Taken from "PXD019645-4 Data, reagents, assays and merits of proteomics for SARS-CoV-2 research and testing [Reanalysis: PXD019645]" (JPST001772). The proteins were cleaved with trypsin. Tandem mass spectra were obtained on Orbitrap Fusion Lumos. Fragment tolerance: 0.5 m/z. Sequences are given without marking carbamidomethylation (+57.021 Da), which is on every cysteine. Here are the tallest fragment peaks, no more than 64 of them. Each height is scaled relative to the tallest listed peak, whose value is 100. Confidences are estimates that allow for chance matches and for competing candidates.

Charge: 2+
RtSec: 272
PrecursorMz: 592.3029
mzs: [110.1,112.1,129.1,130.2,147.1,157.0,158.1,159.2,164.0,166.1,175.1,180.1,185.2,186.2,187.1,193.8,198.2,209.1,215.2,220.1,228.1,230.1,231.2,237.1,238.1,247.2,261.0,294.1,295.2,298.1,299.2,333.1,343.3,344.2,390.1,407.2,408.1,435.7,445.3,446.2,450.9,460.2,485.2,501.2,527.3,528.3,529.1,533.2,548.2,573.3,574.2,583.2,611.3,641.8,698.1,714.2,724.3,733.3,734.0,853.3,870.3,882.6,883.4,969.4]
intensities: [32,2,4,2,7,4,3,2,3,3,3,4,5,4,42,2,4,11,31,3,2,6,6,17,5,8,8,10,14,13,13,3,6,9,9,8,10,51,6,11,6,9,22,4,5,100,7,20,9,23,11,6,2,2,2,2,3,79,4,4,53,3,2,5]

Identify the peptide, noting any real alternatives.
TIVHCLNGGGR - very high

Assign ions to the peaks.
175.1 -> y1; 460.2 -> y5; 573.3 -> y6; 733.3 -> y7; 870.3 -> y8; 435.7 -> y8^2+; 969.4 -> y9; 485.2 -> y9^2+; 215.2 -> b2; 611.3 -> b5; 724.3 -> b6; 157.0 -> y1-H2O; 853.3 -> y8-NH3; 187.1 -> a2; 110.1 -> Imm-H; 574.2 -> y6 13C

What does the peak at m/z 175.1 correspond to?
The peak at m/z 175.1 is assigned to y1, which represents the last residue (R), charge 1+.